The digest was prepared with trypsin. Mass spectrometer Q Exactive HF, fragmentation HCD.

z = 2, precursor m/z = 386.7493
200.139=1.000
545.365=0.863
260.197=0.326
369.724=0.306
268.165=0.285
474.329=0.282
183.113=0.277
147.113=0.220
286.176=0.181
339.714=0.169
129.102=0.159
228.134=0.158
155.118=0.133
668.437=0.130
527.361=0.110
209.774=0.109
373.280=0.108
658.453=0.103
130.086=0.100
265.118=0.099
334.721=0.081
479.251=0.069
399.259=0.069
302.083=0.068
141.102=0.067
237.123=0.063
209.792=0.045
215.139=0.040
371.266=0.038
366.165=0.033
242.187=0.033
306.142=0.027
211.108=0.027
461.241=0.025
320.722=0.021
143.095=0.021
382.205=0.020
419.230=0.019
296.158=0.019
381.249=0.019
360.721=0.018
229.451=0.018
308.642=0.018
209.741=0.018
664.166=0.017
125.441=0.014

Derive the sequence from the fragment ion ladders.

With m/z 386.7493 and charge 2+, the precursor has a neutral mass of 771.484 Da.

The y ladder begins at 19.018 (water plus a proton) and is read from the C-terminus:
y1 147.113: +128.095 = K
y2 260.197: +113.084 = L/I
y3 373.280: +113.083 = L/I
y4 474.329: +101.049 = T
y5 545.365: +71.036 = A
y6 658.453: +113.088 = L/I
The last y ion falls 114.04 short of MH+, which corresponds to N

With a calculated mass of 771.485 Da, NLATLLK is the matched peptide. Caveat: nothing in these steps tells L from I.

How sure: very high, 99%
Identified fragments: y1-18 = 129.102, y1-17 = 130.086, y1 = 147.113, a2 = 200.139, b2-17 = 211.108, internal-TL = 215.139, b2 = 228.134, y2-18 = 242.187, y2 = 260.197, internal-LAT-18 = 268.165, internal-LAT = 286.176, y6-18^2 = 320.722, y3 = 373.280, b4-18 = 382.205, internal-LATL = 399.259, y4 = 474.329, y5-18 = 527.361, y5 = 545.365, y6 = 658.453